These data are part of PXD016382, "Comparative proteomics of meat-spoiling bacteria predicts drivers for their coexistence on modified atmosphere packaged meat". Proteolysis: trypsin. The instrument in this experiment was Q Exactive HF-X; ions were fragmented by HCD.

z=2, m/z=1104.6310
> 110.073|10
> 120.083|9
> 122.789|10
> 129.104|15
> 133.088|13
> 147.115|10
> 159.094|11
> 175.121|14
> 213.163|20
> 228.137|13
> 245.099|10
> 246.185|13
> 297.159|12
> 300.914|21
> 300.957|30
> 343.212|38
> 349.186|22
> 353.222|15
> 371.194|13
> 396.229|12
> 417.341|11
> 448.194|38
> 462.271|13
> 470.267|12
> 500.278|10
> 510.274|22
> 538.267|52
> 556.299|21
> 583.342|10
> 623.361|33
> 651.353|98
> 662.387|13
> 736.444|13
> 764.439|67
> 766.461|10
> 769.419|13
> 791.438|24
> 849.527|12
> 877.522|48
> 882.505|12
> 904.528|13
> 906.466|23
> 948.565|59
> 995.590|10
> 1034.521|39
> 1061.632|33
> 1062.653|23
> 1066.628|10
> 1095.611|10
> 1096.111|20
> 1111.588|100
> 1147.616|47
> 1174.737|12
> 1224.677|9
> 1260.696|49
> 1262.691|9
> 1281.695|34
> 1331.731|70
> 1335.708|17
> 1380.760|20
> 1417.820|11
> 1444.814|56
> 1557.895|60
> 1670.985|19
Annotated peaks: Imm-H = 110.073; y1 = 175.121; y3 = 349.186; y4 = 462.271; LLQD internal = 470.267; a5 = 510.274; b5 = 538.267; a6 = 623.361; b6 = 651.353; y6 = 662.387; a7 = 736.444; b7 = 764.439; y7 = 791.438; a8 = 849.527; b8 = 877.522; y16++ = 904.528; y8 = 906.466; b9 = 948.565; y9 = 1034.521; precursor-H2O++ = 1095.611; precursor-NH3++ = 1096.111; y10 = 1147.616; b11 = 1174.737; y11 = 1260.696; y12 = 1331.731; b13 = 1417.820; y13 = 1444.814; y14 = 1557.895; y15 = 1670.985
Best match: IGTEHILLALLQDESILSSR, probability 0.99
Modifications: none
Formula: C97H166N26O32
Order not fixed by the main ion series: I1-E4, S15-I16